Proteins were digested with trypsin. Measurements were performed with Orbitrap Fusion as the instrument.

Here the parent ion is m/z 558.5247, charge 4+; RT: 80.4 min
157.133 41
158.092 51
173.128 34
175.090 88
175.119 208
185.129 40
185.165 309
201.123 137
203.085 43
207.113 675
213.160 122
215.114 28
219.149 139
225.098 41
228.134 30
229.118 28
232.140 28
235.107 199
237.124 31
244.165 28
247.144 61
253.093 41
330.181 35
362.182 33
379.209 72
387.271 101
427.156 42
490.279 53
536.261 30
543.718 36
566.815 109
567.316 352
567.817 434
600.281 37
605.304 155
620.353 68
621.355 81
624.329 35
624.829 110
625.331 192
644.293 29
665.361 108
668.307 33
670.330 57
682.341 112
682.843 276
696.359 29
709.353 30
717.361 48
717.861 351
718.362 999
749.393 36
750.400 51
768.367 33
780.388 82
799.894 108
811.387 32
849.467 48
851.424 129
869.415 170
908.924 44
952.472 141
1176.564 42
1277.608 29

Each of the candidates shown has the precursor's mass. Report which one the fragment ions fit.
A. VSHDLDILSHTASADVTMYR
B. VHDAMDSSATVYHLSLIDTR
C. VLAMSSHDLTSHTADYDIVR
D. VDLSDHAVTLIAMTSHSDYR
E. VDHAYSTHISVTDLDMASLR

C, VLAMSSHDLTSHTADYDIVR.

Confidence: confident
Peaks accounted for: a2 = 185.165, y1 = 175.119, y8 = 952.472, y7 = 851.424, b2 = 213.160, y5 = 665.361, y3 = 387.271, y6 = 780.388, y1-NH3 = 158.092, y16^2 = 908.924, y10 = 1176.564, y9-H2O^2 = 536.261, y11 = 1277.608